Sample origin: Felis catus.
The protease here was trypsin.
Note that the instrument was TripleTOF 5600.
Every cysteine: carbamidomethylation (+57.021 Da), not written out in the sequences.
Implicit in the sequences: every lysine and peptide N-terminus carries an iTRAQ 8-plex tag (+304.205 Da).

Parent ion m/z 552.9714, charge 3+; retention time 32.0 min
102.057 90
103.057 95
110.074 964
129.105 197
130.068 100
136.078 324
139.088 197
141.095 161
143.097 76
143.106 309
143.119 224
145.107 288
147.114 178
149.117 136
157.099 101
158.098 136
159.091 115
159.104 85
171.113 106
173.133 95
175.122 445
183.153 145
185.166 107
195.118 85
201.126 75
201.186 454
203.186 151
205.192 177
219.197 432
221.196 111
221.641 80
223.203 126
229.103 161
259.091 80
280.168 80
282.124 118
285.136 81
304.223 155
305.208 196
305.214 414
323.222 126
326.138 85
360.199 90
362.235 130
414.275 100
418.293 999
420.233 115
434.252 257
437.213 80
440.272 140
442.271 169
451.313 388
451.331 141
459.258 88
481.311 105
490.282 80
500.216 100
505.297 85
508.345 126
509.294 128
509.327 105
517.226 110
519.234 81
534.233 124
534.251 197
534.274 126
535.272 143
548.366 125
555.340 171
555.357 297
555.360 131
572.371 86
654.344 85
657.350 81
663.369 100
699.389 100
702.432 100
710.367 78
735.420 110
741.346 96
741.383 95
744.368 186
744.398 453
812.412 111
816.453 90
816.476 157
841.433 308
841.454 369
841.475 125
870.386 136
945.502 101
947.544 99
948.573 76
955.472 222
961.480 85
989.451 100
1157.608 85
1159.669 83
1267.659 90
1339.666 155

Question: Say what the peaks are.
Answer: 175.122 y(1) +R, 534.251 y(4) +PMM, 744.398 y(6) +PL, 841.433 y(7) +P, 955.472 y(8) +N, 418.293 b(1) +I, 555.357 b(2) +H, 702.432 b(3) +F, 816.476 b(4) +N, 517.226 y(4)-NH3, 110.074 imm(H), 305.214 cleaved tag

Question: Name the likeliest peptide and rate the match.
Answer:
- IHFNPPLPMMR 99%

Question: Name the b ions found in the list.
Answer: b1, b2, b3 and b4.

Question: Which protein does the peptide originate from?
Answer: Amine oxidase (MAOB, A0ABI7VS46), residues 274 to 284.

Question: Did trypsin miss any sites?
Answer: It has none.